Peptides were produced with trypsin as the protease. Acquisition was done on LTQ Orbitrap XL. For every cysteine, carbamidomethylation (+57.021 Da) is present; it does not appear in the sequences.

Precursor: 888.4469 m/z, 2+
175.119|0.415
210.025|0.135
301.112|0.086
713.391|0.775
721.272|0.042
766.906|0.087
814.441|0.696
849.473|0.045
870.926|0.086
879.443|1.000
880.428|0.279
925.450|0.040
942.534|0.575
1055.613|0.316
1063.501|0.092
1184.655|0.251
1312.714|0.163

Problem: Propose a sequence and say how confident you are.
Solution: ENGYQEIKTPQVVDR 0.99

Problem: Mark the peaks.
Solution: y1 (175.119), b3 (301.112), y6 (713.391), b6 (721.272), y13^2 (766.906), y7 (814.441), precursor-H2O^2 (879.443), y8 (942.534), y9 (1055.613), b9 (1063.501), y10 (1184.655), y11 (1312.714)